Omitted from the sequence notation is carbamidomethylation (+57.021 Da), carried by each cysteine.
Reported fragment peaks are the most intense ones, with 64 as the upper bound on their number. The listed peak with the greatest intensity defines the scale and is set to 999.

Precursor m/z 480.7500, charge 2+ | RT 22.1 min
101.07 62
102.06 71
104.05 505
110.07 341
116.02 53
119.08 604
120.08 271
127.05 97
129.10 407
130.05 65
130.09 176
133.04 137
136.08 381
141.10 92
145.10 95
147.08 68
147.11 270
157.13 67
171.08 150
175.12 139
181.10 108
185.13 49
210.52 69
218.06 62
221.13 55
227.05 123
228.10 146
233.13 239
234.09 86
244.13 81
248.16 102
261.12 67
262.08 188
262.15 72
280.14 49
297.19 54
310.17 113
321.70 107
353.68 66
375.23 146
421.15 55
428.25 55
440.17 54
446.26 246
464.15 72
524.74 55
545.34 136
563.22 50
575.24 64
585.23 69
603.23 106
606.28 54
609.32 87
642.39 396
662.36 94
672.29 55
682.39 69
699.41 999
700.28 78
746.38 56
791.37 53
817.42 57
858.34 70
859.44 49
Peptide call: TCGPGIISR
Chance of being right: 0.99
Modified residues: only the fixed ones; Formula: C39H69N13O13S; Calculated monoisotopic mass: 959.4859 Da; Precursor mass error: -0.4 ppm; Cleavages seen: 7 of 8; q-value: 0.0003; From protein: Uncharacterized protein LOC116293538 isoform X1 (LOC116293538, A0A6P8HKE0); Location: 1083-1091; Precursor neutral mass: 959.485 Da
Annotated peaks: 175.12 (y1 +R), 262.15 (y2 +S), 375.23 (y3 +I), 545.34 (y5 +GI), 642.39 (y6 +P), 321.70 (y6^2), 699.41 (y7 +G), 859.44 (y8 +C), 262.08 (b2 +TC), 682.39 (y7-NH3), 234.09 (a2), 133.04 (imm C(cam))
Probably mixed in: MPYCAAHYPTTK, charge 3, m/z 480.55; its peaks: 147.11 (y1), 248.16 (y2), 446.26 (y4), 609.32 (y5), 746.38 (y6), 817.42 (y7)

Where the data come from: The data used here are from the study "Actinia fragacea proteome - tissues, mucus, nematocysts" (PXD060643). Organism(s): Actinia fragacea. Sample conditions: extract: SDT buffer protein extract, trypsin digest. Proteolysis was carried out with trypsin. Spectra from Q Exactive HF, fragmentation method HCD.